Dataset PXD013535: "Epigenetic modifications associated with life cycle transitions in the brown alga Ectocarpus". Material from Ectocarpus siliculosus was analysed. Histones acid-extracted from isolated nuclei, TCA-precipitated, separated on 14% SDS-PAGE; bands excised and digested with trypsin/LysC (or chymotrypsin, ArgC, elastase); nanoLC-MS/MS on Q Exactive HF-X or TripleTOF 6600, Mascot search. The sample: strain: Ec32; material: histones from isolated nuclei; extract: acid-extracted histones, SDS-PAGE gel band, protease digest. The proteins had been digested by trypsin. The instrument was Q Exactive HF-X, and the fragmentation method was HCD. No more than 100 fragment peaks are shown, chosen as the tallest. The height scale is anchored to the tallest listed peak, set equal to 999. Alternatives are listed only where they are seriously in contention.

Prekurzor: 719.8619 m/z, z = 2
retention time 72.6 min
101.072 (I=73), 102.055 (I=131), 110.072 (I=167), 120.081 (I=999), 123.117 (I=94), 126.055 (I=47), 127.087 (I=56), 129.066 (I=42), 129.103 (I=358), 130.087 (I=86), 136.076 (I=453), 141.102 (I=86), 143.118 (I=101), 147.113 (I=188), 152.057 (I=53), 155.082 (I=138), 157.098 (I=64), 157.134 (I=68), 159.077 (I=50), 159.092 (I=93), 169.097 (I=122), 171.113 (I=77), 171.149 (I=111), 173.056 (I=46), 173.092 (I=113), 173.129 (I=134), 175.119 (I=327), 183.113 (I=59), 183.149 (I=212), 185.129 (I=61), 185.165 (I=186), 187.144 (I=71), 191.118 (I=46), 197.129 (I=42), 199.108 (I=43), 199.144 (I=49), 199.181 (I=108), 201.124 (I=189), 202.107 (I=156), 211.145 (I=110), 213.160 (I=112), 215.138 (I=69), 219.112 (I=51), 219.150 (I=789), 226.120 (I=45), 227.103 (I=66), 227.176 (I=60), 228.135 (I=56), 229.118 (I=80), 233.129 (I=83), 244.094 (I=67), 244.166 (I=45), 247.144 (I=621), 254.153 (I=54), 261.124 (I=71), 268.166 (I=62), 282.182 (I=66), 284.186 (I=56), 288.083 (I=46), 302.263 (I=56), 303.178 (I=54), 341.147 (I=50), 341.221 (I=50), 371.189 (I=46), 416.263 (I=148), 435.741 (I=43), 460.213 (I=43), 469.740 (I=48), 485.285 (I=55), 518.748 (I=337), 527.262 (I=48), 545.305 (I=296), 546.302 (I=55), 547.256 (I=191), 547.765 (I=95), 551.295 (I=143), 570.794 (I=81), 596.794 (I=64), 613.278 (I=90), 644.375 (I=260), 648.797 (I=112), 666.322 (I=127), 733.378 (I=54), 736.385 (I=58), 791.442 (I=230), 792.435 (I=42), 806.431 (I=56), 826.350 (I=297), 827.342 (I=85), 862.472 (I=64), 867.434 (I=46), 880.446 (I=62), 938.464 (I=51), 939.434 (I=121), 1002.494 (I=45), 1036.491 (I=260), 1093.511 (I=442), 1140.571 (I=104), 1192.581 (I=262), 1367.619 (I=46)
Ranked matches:
* FVVGPLC[Carbamidomethyl]DTFGAR: 99%
Modifications: carbamidomethylation on C7 | Formula: C65H99N17O18S | Monoisotopic mass: 1437.7075 Da | Bond coverage: 9 of 12 | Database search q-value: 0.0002 | Source protein: Nitrate/nitrite transporter (Nrt2:2, D7FUS1) | Species: Ectocarpus siliculosus | Residues the ladder does not order: F1-V2, T9-F10, G11-A12
Peaks accounted for: y1 (175.119), y3 (303.178), y5 (551.295), y6 (666.322), y7 (826.350), y8 (939.434), y9 (1036.491), y9 2+ (518.748), y10 (1093.511), y10 2+ (547.256), y11 (1192.581), y11 2+ (596.794), b2 (247.144), a2 (219.150), internal-GPL (268.166), immonium F (120.081)